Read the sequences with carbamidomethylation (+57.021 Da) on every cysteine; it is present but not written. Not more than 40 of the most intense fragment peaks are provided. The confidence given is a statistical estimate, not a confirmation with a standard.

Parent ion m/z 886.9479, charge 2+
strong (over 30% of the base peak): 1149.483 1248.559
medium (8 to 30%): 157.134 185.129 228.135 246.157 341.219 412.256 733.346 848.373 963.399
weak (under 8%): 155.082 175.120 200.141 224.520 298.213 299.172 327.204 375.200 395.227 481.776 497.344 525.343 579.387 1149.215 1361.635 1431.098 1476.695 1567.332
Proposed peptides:
* ALLNLVWDDAASEEAR	0.99
Matched intensity: 88% | Backbone bonds with an ion: 11 of 15 | Protein match: TUG ubiquitin-like domain-containing protein (SMACR_04581, A0A8S9A758) | Location: 445-460 | Organism: Sordaria macrospora
Peak assignments: {"175.120": "y1", "246.157": "y2", "375.200": "y3", "733.346": "y7", "848.373": "y8", "963.399": "y9", "1149.483": "y10", "1248.559": "y11", "1361.635": "y12", "185.129": "b2", "298.213": "b3", "412.256": "b4", "525.343": "b5", "395.227": "b4-NH3", "157.134": "a2", "497.344": "a5", "200.141": "internal-LN-CO", "228.135": "internal-LN", "327.204": "internal-NLV", "341.219": "internal-LLN"}

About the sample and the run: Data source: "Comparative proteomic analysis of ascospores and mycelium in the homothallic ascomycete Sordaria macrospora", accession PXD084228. The biological source of the sample is Sordaria macrospora. Mycelium (liquid SWG, 4 days) or ascospores (solid SWG, 9-12 days) ground in liquid nitrogen, lysed; 12% SDS-PAGE lanes cut into 6 slices, in-gel digestion, C18 STAGE tips; nanoLC C18 on Q Exactive HF, data-dependent top-10 HCD. Experimental condition: genotype: wild type; medium: SWG medium. Enzymatic digestion was performed using trypsin. Mass spectrometer Q Exactive HF, fragmentation HCD.